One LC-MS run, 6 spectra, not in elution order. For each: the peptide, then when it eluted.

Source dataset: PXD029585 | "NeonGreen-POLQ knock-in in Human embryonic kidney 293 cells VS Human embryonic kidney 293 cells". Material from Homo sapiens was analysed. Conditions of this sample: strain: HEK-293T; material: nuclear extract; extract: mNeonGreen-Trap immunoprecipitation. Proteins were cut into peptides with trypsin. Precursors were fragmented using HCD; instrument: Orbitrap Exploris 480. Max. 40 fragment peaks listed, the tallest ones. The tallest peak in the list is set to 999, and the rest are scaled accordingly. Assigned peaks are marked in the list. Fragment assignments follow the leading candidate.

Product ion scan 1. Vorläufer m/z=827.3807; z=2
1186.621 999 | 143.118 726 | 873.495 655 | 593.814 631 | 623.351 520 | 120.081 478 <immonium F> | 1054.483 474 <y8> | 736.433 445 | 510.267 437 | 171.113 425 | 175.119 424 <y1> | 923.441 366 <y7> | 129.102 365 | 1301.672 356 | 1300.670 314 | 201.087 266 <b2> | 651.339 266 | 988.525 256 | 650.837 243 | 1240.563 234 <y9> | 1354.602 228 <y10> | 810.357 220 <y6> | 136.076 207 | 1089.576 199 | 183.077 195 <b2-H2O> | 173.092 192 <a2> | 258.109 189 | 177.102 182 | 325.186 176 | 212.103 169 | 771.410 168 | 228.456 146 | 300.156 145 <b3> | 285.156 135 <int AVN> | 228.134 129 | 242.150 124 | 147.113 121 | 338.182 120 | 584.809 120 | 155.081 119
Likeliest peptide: EAVNWMLQQECFR
Confidence: 99%
Retention time: 75.7 min

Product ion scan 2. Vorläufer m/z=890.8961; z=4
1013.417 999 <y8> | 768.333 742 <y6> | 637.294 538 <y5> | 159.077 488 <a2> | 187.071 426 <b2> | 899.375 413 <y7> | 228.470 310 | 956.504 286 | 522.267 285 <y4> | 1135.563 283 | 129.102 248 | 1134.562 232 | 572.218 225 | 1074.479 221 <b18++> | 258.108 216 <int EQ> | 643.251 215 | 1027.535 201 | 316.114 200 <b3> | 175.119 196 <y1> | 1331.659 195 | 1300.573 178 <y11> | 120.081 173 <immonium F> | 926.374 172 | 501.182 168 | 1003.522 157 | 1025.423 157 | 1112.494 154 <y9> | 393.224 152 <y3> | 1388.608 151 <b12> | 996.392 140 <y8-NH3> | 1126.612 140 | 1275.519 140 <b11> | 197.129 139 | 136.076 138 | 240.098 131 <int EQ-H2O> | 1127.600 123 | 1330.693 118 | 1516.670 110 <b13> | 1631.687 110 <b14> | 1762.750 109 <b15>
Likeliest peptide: DAEQESQMRAEIQDMKQELSTVNMMDEFAR
Confidence: 99%
Retention time: 89.1 min

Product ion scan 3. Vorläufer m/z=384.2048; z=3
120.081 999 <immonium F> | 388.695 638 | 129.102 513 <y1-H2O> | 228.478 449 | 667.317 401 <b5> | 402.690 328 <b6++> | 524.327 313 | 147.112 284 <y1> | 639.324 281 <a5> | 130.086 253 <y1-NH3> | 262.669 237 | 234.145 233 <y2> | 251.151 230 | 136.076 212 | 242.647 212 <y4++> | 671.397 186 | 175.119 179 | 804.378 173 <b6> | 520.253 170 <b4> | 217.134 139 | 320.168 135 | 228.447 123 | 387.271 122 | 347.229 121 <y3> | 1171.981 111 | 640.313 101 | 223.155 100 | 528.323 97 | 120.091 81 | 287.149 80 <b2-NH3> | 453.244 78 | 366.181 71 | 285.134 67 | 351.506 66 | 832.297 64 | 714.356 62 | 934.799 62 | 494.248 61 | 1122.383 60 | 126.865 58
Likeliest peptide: FRESFHLSK
Confidence: 99%
Retention time: 30.2 min

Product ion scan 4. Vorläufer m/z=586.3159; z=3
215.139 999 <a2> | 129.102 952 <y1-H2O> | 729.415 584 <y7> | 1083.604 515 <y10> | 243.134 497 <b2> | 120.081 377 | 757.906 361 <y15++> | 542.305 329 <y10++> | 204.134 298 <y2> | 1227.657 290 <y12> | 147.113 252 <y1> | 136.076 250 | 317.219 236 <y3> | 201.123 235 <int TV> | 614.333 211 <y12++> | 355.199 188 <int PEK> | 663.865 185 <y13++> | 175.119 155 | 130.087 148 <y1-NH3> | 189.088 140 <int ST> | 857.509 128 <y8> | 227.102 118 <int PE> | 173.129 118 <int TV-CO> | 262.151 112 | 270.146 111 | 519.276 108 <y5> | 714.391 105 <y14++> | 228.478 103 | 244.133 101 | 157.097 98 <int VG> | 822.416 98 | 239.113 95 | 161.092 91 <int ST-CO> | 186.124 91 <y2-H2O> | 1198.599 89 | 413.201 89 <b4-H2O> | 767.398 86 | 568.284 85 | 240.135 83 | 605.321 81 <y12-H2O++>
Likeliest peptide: LESTVGSPEKPLSDLGK
Confidence: 99%
Retention time: 46.2 min

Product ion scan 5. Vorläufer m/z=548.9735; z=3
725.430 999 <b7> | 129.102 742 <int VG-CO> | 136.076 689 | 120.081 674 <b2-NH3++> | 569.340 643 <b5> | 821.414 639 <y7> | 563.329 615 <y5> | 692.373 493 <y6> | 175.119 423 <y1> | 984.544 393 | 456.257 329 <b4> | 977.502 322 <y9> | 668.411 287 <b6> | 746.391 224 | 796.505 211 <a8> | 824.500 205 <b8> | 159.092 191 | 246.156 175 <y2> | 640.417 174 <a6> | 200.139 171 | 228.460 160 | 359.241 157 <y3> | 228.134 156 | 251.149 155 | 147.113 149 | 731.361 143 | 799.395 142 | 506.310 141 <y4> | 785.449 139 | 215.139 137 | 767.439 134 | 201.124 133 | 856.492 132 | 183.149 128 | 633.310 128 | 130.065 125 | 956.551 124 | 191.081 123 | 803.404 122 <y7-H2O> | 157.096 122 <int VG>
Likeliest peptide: RVAELVGVEEGFLAR
Confidence: 99%
Retention time: 64.3 min

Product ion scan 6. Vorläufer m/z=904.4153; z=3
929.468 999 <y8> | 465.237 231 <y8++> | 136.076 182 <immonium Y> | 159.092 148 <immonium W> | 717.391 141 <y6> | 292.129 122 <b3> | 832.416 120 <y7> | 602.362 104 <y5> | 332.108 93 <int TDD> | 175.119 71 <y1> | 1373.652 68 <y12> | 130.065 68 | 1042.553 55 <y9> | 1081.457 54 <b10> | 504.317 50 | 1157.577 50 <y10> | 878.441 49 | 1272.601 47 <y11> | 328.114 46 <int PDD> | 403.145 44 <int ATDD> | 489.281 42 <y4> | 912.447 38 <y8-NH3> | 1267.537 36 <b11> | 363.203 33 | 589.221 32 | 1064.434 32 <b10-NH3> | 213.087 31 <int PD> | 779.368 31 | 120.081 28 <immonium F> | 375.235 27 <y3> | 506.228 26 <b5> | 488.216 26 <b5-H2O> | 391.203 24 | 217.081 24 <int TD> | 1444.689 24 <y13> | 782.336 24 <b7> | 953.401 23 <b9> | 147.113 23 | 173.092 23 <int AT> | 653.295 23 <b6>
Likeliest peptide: AGYVDFENGQWATDDIPDDLNSIR
Confidence: 99%
Retention time: 88.4 min